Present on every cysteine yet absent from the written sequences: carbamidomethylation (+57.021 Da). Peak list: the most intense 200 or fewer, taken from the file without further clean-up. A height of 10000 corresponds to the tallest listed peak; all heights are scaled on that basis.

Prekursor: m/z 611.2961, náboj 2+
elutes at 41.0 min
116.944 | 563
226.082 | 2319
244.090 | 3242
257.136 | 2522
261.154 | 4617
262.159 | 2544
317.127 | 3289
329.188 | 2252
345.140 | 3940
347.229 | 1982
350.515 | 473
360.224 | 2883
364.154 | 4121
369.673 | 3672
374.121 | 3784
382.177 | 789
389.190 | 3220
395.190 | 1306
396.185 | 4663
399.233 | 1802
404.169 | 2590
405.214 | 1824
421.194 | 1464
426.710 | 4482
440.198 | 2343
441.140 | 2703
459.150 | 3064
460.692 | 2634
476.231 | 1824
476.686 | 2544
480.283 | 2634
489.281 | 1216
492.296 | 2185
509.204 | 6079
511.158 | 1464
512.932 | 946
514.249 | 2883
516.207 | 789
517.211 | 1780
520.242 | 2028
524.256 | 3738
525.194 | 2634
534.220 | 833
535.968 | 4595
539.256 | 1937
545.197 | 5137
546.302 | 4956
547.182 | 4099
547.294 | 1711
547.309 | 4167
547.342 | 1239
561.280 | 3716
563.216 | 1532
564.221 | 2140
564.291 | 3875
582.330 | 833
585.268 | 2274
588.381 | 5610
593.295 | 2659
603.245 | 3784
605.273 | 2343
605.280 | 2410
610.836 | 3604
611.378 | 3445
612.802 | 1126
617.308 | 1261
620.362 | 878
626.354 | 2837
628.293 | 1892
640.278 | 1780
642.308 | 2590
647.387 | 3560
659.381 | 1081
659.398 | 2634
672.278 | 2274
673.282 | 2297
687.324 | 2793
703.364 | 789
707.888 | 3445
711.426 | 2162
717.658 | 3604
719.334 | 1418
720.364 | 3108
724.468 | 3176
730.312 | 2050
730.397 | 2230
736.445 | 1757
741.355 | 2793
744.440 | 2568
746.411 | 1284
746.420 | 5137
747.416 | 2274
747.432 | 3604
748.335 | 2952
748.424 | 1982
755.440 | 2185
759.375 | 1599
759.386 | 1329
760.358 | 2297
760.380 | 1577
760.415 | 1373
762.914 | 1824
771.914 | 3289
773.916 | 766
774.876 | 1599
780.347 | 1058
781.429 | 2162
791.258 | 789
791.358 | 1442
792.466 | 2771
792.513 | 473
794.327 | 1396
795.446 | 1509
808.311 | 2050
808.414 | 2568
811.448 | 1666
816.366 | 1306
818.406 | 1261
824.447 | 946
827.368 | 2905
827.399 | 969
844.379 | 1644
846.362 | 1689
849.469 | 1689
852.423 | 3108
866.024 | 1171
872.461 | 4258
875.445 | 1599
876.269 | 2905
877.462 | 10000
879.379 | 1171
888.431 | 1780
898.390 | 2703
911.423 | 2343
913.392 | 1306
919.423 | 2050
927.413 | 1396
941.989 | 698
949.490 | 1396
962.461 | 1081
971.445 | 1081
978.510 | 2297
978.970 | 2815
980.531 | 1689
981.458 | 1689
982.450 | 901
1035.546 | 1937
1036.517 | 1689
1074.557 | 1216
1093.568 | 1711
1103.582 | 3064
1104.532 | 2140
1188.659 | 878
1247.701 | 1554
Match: ENTMSLWVNK (confidence 0.99)
Modifications: none
Molecular formula: C53H84N14O17S
Monoisotopic mass: 1220.5860 Da
Share of listed intensity explained: 15%
Backbone bonds with an ion: 7 of 9
From protein: Uncharacterized protein (NEF87_002545, A0ABY6HRX1)
Position in protein: 79-88
Taxon: Candidatus Lokiarchaeum
Order not fixed by the main ion series: E1-N2, N9-K10
Fragment annotation: 226.082 [b2-H2O] | 244.090 [b2] | 261.154 [y2] | 345.140 [b3] | 360.224 [y3] | 459.150 [b4-NH3] | 545.197 [b5-H2O] | 546.302 [y4] | 563.216 [b5] | 659.398 [y5] | 746.420 [y6] | 844.379 [b7-H2O] | 877.462 [y7] | 978.510 [y8] | 1074.557 [y9-H2O]

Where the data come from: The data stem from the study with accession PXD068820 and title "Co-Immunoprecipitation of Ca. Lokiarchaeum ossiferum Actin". Taxonomy: Candidatus Lokiarchaeum ossiferum. The protease used was trypsin. Spectra were acquired on timsTOF HT.